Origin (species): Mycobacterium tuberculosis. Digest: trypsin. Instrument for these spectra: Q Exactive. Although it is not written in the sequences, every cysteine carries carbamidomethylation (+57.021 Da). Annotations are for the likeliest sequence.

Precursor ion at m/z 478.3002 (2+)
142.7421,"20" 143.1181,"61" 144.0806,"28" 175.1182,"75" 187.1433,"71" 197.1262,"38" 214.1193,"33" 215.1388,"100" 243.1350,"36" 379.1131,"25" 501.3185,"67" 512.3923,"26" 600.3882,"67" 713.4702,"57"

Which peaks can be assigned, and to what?
175.1182: y1 +R
501.3185: y4 +NVL
600.3882: y5 +V
713.4702: y6 +L
243.1350: b2 +EL
215.1388: a2
214.1193: internal VN

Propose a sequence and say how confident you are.
1. ELLVNVLR (near certain)

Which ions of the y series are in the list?
y1, y4, y5 and y6.

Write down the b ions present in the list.
b2.

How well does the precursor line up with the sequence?
The error is -0.4 ppm relative to the theoretical m/z of 478.3004.

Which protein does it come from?
Biotin-dependent 3-methylcrotonyl-coenzyme A carboxylase alpha1 subunit (accA2, A0AAQ2Z292), residues 423 to 430 (shared; other genes: 2).